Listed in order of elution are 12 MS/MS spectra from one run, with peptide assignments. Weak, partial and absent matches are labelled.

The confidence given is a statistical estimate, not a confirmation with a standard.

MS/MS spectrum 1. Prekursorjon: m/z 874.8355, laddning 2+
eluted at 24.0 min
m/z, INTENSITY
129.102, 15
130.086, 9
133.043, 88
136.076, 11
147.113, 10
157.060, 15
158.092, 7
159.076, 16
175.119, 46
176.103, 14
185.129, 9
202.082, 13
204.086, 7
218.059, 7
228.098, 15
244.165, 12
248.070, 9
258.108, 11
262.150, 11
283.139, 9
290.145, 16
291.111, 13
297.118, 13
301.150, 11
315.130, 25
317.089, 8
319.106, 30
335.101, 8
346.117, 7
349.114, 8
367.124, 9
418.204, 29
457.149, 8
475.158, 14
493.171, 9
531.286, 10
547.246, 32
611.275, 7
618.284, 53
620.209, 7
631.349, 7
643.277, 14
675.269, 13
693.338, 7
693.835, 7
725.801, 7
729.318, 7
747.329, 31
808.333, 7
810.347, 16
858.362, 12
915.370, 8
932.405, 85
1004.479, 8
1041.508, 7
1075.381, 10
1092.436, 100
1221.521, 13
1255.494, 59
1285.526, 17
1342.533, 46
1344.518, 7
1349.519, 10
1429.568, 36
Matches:
  TGC(+57.02)SSYC(+57.02)GQEAEQDR picked at isotope +1, probability 99%
PTMs: carbamidomethylation on C3 and carbamidomethylation on C7
Backbone bonds with an ion: 12 of 14
Protein's organism: Homo sapiens
Peak annotations:
ion	m/z
y1+	175.12
y2+	290.15
y3+	418.20
y4+	547.25
y5+	618.28
y6+	747.33
y8+	932.41
y9+	1092.44
y10+	1255.49
y11+	1342.53
y12+	1429.57
b2+	159.08
b3+	319.11
b5+	493.17
y1-NH3+	158.09
y6-H2O+	729.32
y7-NH3+	858.36
y8-NH3+	915.37
b5-H2O+	475.16
a3+	291.11
internal GC(+57.02)	218.06
internal C(+57.02)S	248.07
internal QE	258.11
internal GQE-H2O	297.12
internal GQE	315.13
internal C(+57.02)SS-H2O	317.09
internal C(+57.02)SS	335.10
internal C(+57.02)GQ	346.12
C(cam) immonium	133.04
Y immonium	136.08

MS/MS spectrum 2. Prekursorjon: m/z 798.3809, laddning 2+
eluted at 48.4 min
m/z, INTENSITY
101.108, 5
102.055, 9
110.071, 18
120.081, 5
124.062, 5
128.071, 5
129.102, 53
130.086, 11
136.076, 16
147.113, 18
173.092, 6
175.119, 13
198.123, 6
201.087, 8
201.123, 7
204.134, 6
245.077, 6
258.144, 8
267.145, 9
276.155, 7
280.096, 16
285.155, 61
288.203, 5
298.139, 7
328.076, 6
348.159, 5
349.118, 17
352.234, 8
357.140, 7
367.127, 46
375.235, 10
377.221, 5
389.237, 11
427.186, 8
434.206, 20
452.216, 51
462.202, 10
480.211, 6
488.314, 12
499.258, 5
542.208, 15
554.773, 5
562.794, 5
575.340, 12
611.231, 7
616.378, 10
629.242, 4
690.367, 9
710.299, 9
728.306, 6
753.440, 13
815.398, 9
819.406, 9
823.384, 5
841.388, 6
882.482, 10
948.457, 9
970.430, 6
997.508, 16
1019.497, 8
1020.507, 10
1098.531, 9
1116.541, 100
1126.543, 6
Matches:
  KC(+47.98)SLPAEEDSVLEK, probability 45%
Peak annotations:
ion	m/z
y1+	147.11
y2+	276.16
y3+	389.24
y4+	488.31
y5+	575.34
y6+	690.37
y7+	819.41
y8+	948.46
y9+	1019.50
y10+	1116.54
b2+	280.10
b3+	367.13
b4+	480.21
y1-H2O+	129.10
y1-NH3+	130.09
y2-H2O+	258.14
y10-H2O+	1098.53
b3-H2O+	349.12
b4-H2O+	462.20
a1+	101.11
a4+	452.22
internal PAE	298.14
internal PAEED	542.21
internal PAEEDS	629.24
E immonium	102.06

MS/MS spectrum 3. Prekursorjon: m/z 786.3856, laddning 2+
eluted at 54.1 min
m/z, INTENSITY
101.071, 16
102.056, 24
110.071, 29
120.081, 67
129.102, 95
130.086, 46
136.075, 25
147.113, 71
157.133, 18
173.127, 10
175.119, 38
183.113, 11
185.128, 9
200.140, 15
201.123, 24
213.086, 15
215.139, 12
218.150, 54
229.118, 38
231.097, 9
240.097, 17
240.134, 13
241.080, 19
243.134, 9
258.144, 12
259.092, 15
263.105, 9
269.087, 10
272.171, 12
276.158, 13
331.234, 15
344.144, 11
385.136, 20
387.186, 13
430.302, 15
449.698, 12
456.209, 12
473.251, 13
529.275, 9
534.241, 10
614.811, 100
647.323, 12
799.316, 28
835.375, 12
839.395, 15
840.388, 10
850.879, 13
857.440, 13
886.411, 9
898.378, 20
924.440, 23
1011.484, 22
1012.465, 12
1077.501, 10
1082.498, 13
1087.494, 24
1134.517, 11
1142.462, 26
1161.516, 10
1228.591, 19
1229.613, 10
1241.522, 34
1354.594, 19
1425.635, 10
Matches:
  (+27.99)-SLDPADERDDVLAK, probability 80%
  S(+27.99)LDPADERDDVLAK, probability 5%
Positional isomers that this scan does not fully resolve.
Protein's organism: Homo sapiens
Peak annotations, assuming the first:
ion	m/z
y1+	147.11
y2+	218.15
y3+	331.23
y4+	430.30
y8++	473.25
y11++	614.81
b2+	229.12
b3+	344.14
b10+	1142.46
b11+	1241.52
b12+	1354.59
b13+	1425.64
y1-H2O+	129.10
y1-NH3+	130.09
y2-H2O+	200.14
a2+	201.12
E immonium	102.06

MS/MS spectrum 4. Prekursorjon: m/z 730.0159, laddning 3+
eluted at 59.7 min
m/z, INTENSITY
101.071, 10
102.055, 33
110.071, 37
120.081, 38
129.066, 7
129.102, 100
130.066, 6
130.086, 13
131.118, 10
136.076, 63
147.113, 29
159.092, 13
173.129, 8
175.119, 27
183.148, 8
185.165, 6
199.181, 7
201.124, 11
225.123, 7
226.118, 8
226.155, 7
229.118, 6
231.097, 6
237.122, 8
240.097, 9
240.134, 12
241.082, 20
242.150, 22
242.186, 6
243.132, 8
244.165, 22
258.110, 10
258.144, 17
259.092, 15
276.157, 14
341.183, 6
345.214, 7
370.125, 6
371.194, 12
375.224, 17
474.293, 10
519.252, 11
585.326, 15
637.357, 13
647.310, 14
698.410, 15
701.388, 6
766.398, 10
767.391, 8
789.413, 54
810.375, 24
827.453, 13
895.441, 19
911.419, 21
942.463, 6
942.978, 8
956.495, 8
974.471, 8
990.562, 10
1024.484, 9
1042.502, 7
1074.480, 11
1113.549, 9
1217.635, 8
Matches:
  GSLVAMHAAGFAYTYQNETR picked at isotope +1, probability 99%
PTMs: none
Backbone bonds with an ion: 10 of 19
Protein's organism: Homo sapiens
Peak annotations:
ion	m/z
y1+	175.12
y4+	519.25
y5+	647.31
y6+	810.38
y7+	911.42
y8+	1074.48
b3+	258.14
b8+	767.39
b10+	895.44
b11+	1042.50
b12+	1113.55
b3-H2O+	240.13
Q immonium	101.07
E immonium	102.06
H immonium	110.07
F immonium	120.08
Y immonium	136.08

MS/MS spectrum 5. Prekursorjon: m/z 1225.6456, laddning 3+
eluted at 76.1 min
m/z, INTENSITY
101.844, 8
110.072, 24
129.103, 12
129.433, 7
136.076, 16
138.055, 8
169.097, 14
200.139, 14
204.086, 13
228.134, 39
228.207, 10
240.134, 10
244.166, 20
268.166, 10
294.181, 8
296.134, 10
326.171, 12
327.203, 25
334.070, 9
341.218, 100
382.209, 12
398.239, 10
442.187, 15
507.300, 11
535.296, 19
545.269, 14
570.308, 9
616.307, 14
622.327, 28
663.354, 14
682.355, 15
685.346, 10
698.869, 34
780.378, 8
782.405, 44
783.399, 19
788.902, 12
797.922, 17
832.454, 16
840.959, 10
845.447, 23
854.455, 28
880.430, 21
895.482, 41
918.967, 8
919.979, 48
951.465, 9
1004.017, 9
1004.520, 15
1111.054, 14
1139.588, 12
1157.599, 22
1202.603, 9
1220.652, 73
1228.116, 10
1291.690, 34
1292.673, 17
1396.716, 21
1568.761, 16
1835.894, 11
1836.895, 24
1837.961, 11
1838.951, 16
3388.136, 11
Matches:
  NLVAHSPLTSHPAAPTLMPAVN(+0.98)YAPLDLPGSAEPPK, probability 90%
PTMs: deamidation on N22
Backbone bonds with an ion: 21 of 35
Protein's organism: Homo sapiens
Peak annotations:
ion	m/z
y2+	244.17
y3+	341.22
y7+	685.35
y8+	782.41
y9+	895.48
y12+	1220.65
y13+	1291.69
y18++	918.97
b2+	228.13
b3+	327.20
b4+	398.24
b5+	535.30
b6+	622.33
b8+	832.45
b11+	1157.60
b13++	663.35
b14+	1396.72
b14++	698.87
b16++	797.92
b17++	854.46
b18+	1838.95
b18++	919.98
b20++	1004.02
b22++	1111.05
b24++	1228.12
y1-H2O+	129.10
y24-NH3++	1202.60
b11-H2O+	1139.59
b11-H2O++	570.31
b16-H2O++	788.90
b17-H2O++	845.45
a2+	200.14
a5+	507.30
internal PA	169.10
internal PAA	240.13
internal PAV	268.17
internal AHS	296.13
internal PLD	326.17
H immonium	110.07
Y immonium	136.08
b20++ isotope	1004.52

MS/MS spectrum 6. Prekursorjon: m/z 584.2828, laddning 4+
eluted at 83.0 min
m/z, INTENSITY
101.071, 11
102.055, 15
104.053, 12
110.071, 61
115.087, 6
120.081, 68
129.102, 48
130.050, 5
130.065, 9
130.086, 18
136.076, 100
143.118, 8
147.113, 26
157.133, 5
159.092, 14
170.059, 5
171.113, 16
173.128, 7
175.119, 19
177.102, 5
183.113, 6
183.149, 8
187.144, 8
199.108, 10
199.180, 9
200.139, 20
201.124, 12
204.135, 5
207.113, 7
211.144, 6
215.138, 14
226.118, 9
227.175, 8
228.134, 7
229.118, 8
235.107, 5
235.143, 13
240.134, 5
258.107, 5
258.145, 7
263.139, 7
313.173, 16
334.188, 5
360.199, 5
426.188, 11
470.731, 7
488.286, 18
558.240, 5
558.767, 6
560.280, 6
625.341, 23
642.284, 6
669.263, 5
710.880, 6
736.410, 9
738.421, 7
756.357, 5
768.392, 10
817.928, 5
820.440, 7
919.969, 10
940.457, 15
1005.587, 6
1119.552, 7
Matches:
  TPQEVMEHYVSMYIHGNLGK picked at isotope +1, probability 90%
PTMs: none
Backbone bonds with an ion: 9 of 19
Protein's organism: Homo sapiens
Peak annotations:
ion	m/z
y1+	147.11
y2+	204.14
y5+	488.29
y6+	625.34
y6++	313.17
y7+	738.42
y10+	1119.55
y10++	560.28
y19++++	558.77
b2+	199.11
b9++	558.24
y1-H2O+	129.10
y1-NH3+	130.09
b11-H2O++	642.28
a2+	171.11
internal NL-CO	200.14
internal EV-CO	201.12
internal PQ	226.12
internal NL	228.13
internal EV	229.12
internal YV-CO	235.14
internal QE	258.11
internal YV	263.14
Q immonium	101.07
E immonium	102.06
M immonium	104.05
H immonium	110.07
Y immonium	136.08

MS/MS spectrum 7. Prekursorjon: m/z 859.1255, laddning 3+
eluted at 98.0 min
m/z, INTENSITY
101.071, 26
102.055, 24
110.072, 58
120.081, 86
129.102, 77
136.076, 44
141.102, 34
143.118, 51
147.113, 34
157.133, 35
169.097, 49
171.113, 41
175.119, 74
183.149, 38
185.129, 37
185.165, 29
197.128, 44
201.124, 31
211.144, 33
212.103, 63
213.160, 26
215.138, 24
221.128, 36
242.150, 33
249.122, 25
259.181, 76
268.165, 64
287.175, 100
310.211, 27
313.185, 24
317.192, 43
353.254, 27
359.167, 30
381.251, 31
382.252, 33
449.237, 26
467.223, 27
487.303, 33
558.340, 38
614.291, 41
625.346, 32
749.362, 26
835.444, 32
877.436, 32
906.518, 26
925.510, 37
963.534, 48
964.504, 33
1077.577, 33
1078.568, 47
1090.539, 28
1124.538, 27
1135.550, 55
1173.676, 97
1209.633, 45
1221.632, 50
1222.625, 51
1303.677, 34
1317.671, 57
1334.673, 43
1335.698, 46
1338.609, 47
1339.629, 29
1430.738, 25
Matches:
  (+27.99)-LNPNFLVDFGKEPLGPALAHELR, probability 40%
Peak annotations:
ion	m/z
y1+	175.12
y5+	625.35
y8+	906.52
y9+	963.53
y11+	1173.68
b4+	467.22
b5+	614.29
b15++	835.44
E immonium	102.06
H immonium	110.07
F immonium	120.08

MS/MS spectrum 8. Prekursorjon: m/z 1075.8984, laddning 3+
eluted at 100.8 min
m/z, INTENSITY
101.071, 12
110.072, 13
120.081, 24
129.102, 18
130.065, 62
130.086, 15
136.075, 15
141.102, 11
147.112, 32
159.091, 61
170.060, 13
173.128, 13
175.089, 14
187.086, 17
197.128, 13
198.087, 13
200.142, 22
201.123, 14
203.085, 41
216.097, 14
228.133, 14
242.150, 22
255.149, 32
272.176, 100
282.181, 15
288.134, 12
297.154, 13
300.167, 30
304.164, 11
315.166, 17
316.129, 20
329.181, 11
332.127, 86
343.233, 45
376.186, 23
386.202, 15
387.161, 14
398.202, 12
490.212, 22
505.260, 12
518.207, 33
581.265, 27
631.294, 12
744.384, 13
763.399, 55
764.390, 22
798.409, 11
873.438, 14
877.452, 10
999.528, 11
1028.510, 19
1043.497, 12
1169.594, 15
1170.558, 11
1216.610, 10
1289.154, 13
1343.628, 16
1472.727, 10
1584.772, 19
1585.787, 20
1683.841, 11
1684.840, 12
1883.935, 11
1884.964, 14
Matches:
  MAEWIQQNNILSIVLQ(+0.98)DSLHQPQYVEK, probability 90%
PTMs: deamidation on Q16
Backbone bonds with an ion: 11 of 26
Protein's organism: Homo sapiens
Peak annotations:
ion	m/z
y1+	147.11
y6+	763.40
y8+	1028.51
y13+	1585.79
y14+	1684.84
y16+	1884.96
y17++	999.53
b2+	203.09
b3+	332.13
b4+	518.21
b5+	631.29
y1-H2O+	129.10
y1-NH3+	130.09
y7-H2O+	873.44
y22-H2O++	1289.15
a2+	175.09
a4+	490.21
Q immonium	101.07
H immonium	110.07
Y immonium	136.08
W immonium	159.09

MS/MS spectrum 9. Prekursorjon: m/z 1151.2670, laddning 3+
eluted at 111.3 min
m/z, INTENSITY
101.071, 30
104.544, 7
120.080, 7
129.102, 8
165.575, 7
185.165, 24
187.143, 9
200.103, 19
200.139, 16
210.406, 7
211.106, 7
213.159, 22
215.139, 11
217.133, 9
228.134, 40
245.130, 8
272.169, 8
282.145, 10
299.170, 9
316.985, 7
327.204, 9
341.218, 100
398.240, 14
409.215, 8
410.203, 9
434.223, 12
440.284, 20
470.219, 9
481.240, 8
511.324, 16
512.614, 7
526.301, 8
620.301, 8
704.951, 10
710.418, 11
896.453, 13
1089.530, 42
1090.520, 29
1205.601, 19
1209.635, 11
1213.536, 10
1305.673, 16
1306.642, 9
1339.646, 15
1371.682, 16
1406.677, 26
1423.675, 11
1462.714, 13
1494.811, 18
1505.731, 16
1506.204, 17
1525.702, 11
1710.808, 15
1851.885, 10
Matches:
  IVQVAQAMSLTEDVLAAALADHLPEDKWSAEK picked at isotope +2, probability 90%
PTMs: none
Backbone bonds with an ion: 10 of 31
Protein's organism: Homo sapiens
Peak annotations:
ion	m/z
y4+	434.22
y5+	620.30
y9+	1089.53
y11+	1339.65
y13+	1525.70
y28++	1505.73
b2+	213.16
b3+	341.22
b4+	440.28
b5+	511.32
b7+	710.42
y1-H2O+	129.10
a2+	185.17
internal QVA	299.17
internal VQVA	398.24
internal PEDK	470.22
Q immonium	101.07

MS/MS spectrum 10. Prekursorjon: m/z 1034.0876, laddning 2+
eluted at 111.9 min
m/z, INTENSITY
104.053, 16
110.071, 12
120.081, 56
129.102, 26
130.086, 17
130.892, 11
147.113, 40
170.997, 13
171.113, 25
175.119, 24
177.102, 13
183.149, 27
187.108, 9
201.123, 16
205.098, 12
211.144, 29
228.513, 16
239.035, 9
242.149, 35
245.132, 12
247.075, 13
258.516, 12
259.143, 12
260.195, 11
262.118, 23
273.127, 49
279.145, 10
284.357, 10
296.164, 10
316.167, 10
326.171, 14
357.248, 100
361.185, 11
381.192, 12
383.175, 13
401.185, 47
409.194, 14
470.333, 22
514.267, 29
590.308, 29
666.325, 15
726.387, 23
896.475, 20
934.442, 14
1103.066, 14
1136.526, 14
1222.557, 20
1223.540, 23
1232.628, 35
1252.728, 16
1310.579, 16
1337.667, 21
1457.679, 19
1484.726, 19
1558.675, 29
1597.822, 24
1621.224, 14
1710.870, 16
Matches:
  (+27.99)-LMQITSLHSLNAFLLPIK, probability 85%
PTMs: formylation on the N-terminus
Backbone bonds with an ion: 9 of 17
Protein's organism: Homo sapiens
Peak annotations:
ion	m/z
y1+	147.11
y2+	260.20
y3+	357.25
y4+	470.33
y11+	1252.73
b2+	273.13
b3+	401.19
b4+	514.27
b12+	1337.67
b14+	1597.82
y1-H2O+	129.10
y1-NH3+	130.09
b3-H2O+	383.18
a2+	245.13
M immonium	104.05
H immonium	110.07
F immonium	120.08

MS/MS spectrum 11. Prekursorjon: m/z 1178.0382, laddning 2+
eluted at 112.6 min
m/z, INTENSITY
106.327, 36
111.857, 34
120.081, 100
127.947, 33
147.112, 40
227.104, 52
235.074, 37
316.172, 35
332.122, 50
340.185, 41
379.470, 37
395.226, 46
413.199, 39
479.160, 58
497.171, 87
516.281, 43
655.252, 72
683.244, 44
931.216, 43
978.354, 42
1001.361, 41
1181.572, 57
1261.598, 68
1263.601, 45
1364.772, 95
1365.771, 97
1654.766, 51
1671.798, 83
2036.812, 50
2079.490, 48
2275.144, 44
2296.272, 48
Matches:
  FDSM(+15.99)WPELANTFEDFLFTK picked at isotope +1, probability 85%
PTMs: oxidation on M4
Backbone bonds with an ion: 5 of 18
Protein's organism: Homo sapiens
Peak annotations:
ion	m/z
y1+	147.11
y3+	395.23
y10+	1261.60
y14+	1671.80
b4+	497.17
b5+	683.24
y14-NH3+	1654.77
b3-H2O+	332.12
b4-H2O+	479.16
a5+	655.25
internal PEL	340.19
F immonium	120.08

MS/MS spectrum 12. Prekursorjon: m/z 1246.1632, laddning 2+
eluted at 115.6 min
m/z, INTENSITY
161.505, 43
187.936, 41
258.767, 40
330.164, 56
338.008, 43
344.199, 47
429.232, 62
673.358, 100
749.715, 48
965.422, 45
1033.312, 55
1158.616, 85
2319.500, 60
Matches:
  DTLVMLVVDMSKPWTALDSLQK picked at isotope +1, probability 60%
Peak annotations:
ion	m/z
y10+	1158.62
b3+	330.16
b4+	429.23
b6+	673.36
internal LVM	344.20

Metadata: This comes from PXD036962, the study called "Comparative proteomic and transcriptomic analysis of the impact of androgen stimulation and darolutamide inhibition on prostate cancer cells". Derived from Homo sapiens. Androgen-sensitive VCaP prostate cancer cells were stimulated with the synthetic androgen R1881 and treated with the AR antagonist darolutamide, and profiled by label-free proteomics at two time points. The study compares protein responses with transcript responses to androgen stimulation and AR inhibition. Sample conditions: strain: VCaP; material: prostate cancer cell line. Proteins were subjected to digestion with trypsin. The measurements used Q Exactive Plus as the mass spectrometer and HCD for fragmentation.